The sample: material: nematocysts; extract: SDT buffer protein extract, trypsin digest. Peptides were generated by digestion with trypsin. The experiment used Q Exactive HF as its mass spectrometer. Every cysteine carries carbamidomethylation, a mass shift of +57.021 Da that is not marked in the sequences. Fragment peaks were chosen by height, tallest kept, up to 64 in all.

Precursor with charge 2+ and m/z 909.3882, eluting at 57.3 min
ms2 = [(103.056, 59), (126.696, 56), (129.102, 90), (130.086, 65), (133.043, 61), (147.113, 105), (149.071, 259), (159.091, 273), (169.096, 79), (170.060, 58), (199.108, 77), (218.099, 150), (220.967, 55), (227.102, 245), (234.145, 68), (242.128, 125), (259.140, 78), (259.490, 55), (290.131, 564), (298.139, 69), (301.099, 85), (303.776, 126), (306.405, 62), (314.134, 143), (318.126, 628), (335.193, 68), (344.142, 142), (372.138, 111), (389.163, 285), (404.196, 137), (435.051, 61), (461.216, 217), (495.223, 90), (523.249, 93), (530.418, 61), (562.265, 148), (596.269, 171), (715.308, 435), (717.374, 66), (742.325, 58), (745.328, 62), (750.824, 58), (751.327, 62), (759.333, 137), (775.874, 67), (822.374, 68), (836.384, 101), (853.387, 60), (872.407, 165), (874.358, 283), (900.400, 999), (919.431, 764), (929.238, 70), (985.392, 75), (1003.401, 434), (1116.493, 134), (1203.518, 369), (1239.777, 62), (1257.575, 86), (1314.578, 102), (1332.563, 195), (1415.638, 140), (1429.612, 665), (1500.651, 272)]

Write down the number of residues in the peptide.
15 amino acid residues.

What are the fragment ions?
y(1)-H2O (129.10); y(1)-NH3 (130.09); immonium C(cam) (133.04); y(1) (147.11); immonium W (159.09); internal AP (169.10); internal PE-CO (199.11); internal PE (227.10); y(2) (234.15); a(2) (290.13); internal APE (298.14); internal PES (314.13); b(2) (318.13); y(3) (335.19); b(3) (389.16); y(4) (495.22); y(5) (596.27); y(12)^2 (715.31); y(13)^2 (750.82); y(13)^2+i (751.33); y(6) (759.33); y(7) (874.36); y(8)-H2O (985.39); y(8) (1003.40); y(9) (1116.49); y(10) (1203.52); y(11) (1332.56); y(12) (1429.61); y(13) (1500.65)

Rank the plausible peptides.
WMAPESIEDYTCTSK
Confidence in the match: confident, 99%

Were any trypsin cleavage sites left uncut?
Zero missed sites.